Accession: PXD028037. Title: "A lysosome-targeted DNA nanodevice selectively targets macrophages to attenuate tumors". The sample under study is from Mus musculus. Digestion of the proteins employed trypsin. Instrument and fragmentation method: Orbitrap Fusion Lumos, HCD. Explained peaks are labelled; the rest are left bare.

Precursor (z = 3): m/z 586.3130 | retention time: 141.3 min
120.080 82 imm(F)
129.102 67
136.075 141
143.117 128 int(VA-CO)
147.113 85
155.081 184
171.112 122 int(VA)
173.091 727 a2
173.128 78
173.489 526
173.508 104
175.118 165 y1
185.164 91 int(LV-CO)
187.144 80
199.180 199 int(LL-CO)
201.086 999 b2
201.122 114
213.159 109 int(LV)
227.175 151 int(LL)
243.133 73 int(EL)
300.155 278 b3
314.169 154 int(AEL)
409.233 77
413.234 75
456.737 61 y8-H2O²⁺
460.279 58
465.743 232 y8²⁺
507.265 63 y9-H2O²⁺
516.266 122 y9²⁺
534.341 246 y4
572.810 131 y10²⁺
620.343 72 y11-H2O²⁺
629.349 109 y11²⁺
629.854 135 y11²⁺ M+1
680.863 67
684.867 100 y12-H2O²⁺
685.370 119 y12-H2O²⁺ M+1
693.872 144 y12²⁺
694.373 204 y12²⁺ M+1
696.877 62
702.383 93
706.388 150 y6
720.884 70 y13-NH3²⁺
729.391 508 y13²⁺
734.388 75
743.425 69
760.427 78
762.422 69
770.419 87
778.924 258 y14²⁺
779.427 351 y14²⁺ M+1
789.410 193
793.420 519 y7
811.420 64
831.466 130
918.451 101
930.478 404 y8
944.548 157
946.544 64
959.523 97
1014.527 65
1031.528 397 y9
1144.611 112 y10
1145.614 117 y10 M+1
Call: AEVAELLTHSGDFLVR (confidence 99%)
Mods: none
Molecular formula: C78H125N21O25
Calculated monoisotopic mass: 1755.9155 Da
Precursor error: +0.9 ppm
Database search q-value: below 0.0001
Protein match: Tyrosine-protein kinase Fes/Fps (Fes, P16879)
Position in protein: 468-483